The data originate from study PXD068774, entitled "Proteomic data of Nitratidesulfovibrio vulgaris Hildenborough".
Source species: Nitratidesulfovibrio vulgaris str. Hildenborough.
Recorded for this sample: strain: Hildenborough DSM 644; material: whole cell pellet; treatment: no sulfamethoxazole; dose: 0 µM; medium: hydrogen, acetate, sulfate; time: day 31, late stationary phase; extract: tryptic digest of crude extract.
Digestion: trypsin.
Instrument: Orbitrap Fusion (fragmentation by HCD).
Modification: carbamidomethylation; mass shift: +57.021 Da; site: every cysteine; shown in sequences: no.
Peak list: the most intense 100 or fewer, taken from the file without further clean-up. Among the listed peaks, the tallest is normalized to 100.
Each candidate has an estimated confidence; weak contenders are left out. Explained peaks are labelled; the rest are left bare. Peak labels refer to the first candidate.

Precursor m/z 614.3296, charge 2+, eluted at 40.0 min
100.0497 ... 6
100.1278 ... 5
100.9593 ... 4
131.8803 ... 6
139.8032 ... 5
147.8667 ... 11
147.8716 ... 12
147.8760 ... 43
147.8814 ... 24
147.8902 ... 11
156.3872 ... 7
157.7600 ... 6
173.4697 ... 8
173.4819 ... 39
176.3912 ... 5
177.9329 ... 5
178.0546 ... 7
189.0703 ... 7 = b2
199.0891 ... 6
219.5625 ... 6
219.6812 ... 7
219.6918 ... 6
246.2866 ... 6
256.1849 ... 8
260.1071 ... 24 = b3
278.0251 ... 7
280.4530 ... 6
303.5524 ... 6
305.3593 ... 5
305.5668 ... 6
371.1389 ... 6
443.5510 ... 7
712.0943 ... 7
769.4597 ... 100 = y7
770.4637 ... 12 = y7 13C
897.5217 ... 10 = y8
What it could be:
- MGAAQPLVVEGR (prob. 90%)
Calculated mass: 1226.6441 Da
Error: +0.4 ppm
Backbone bonds with an ion: 4 of 11
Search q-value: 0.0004
Protein: Cytidylate kinase (cmk, Q72DA1)
Protein's organism: Nitratidesulfovibrio vulgaris
Measured neutral mass: 1226.645 Da